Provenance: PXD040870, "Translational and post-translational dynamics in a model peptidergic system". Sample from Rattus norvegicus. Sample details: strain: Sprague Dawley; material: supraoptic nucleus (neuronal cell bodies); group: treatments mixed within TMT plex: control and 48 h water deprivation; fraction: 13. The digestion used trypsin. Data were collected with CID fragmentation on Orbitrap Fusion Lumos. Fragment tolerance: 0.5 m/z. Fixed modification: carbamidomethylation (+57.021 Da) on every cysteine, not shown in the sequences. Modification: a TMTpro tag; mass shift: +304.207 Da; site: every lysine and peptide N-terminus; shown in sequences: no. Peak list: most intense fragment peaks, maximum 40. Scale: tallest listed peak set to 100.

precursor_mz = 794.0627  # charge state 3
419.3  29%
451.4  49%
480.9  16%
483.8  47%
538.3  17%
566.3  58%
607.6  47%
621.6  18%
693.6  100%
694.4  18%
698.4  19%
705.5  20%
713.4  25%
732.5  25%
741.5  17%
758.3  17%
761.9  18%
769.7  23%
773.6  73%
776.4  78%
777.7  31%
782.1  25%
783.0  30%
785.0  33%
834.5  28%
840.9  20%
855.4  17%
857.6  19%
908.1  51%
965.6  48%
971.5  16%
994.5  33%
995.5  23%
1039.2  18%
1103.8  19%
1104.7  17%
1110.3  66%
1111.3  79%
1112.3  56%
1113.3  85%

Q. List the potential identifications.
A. GGFREDQWEEEFDK
Conf.: near certain

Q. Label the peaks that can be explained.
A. y2 or b3 (566.3) | y11^2 or b12^2 (908.1) | y1 (451.4) | b13^2 (965.6) | b6^2 (483.8) | b2 (419.3) | b11^2 or b5-17 (834.5) | y3 (713.4) | b10^2 (769.7) | b9^2 (705.5) | a3 (538.3) | y5 (971.5)